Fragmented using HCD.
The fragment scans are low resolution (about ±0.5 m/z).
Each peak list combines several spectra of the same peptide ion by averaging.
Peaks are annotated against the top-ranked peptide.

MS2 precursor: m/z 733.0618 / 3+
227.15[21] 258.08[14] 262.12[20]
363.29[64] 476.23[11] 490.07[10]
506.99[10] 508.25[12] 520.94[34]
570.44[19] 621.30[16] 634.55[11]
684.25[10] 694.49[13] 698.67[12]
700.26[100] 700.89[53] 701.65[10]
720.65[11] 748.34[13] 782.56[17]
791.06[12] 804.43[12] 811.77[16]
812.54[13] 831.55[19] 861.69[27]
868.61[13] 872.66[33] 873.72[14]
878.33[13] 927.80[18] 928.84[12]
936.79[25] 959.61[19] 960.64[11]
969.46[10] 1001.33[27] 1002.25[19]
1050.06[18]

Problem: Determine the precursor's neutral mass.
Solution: Subtract 1.00728 from the m/z and multiply the result by 3: 2196.164 Da.

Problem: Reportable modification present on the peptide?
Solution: Yes, the peptide bears a heavy SILAC label on L18.

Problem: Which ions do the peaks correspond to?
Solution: 363.29 y3 | 476.23 y4 | 831.55 y8 | 959.61 y9 | 791.06 y14(2+) | 872.66 y15(2+) | 936.79 y16(2+) | 1001.33 y17(2+) | 700.26 y18(3+) | 570.44 b9(2+) | 748.34 b13(2+) | 804.43 b14(2+) | 861.69 b15(2+) | 960.64 y9 iso1

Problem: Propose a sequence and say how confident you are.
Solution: VPEQYQQEHVQGAINIPL[Label:13C(6)]K
P(correct): 0.99
Not ruled out: none in contention